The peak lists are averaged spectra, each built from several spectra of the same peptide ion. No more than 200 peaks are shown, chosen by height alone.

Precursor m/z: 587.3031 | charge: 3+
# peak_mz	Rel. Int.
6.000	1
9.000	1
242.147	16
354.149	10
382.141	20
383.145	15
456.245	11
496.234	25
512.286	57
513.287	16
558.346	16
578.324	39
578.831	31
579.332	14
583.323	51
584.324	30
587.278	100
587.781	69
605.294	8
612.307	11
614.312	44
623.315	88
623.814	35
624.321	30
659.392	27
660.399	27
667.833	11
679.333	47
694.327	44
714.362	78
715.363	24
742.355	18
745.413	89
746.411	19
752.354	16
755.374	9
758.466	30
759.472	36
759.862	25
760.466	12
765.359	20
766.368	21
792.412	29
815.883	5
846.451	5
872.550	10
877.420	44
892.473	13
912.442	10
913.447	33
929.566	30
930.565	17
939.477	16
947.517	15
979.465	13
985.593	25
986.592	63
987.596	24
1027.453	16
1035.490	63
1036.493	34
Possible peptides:
1. IQWSPLGTYMATVHR, probability 99%
Formula: C80H122N22O21S
Cleavages seen: 8 of 14
Order taken from the database: I1-Q2, W3-S4, G7-T8, T12-R15
Fragment annotation:
- b2, 242.147
- y4, 512.286
- y4 iso1, 513.287
- y5, 583.323
- y5 iso1, 584.324
- b5, 612.307
- y11-18^2, 614.312
- y11^2, 623.315
- y11^2 iso1, 623.814
- y11^2 iso2, 624.321
- y6, 714.362
- y6 iso1, 715.363
- y13^2, 759.862
- y7, 877.420
- y9, 1035.490
- y9 iso1, 1036.493

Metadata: The material is from Zea mays. Precursors were fragmented using CID.